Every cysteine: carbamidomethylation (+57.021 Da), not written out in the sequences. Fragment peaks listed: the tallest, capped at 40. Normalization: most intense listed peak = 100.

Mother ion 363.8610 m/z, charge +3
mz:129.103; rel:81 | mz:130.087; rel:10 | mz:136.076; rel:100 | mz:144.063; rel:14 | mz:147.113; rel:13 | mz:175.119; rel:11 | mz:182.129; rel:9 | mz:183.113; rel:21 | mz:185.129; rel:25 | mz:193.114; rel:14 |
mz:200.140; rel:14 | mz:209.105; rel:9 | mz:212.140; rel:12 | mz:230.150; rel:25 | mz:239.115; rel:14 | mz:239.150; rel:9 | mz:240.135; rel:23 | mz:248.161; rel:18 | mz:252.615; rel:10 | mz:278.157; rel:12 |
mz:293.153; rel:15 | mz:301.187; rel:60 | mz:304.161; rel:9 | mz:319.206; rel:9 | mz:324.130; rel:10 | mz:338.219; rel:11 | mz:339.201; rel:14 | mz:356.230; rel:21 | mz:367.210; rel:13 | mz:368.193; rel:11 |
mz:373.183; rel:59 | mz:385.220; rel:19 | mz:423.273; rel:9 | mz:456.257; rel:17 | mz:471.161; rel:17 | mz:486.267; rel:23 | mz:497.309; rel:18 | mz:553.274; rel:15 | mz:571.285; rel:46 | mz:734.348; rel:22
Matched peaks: y1 147.113, y2 248.161, y3 385.220, y3^2 193.114, y4 456.257, y5 571.285, y6 734.348, b3 356.230, y1-H2O 129.103, y1-NH3 130.087, y2-H2O 230.150, y3-H2O 367.210, y3-NH3 368.193, y5-H2O 553.274, b2-H2O 239.150, b2-NH3 240.135, b3-H2O 338.219, b3-NH3 339.201, AH internal 209.105, HT internal 239.115, DAH internal 324.130, imm. Y 136.076
Suggested sequence: KQVYDAHTK
Certainty: confident
Mass error: -0.3 ppm
Intensity explained: 60%
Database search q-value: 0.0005
Organism: Homo sapiens
Peptide ends: one end was not made by the enzyme
Order not fixed by the main ion series: K1-V3

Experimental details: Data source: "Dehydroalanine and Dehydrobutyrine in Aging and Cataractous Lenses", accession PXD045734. In terms of species, the sample is from Homo sapiens. The sample: material: lens fiber cells; extract: urea-insoluble fraction. For digestion, trypsin was used. The measurements used Q Exactive as the mass spectrometer and HCD for fragmentation.